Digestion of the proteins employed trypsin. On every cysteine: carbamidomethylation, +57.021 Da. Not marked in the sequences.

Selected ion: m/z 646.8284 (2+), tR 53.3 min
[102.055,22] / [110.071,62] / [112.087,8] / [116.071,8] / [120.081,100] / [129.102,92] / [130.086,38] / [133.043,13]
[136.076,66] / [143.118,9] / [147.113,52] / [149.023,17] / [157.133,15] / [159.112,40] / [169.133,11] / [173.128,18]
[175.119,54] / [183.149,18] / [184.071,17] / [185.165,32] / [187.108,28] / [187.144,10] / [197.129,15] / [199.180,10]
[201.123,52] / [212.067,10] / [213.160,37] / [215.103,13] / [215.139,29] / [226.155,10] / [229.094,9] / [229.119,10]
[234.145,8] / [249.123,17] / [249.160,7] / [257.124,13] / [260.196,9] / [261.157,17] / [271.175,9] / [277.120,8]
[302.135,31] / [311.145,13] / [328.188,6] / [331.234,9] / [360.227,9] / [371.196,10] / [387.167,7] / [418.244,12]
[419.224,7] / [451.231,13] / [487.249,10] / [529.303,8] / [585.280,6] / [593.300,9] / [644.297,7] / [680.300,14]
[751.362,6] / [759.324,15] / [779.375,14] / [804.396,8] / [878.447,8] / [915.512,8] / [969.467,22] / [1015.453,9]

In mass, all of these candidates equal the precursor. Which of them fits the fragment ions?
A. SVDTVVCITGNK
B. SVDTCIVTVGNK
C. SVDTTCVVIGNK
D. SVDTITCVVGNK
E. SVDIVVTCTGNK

SVDIVVTCTGNK (E). Series b and y, matched ions: 5 for A, 4 for B, 4 for C, 4 for D and 8 for E.

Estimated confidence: almost certain, 99%
What each peak is: 147.113 = y1; 261.157 = y2; 419.224 = y4; 680.300 = y6; 779.375 = y7; 878.447 = y8; 187.108 = b2; 302.135 = b3; 129.102 = y1-H2O; 130.086 = y1-NH3; 159.112 = a2; 133.043 = imm(C(cam))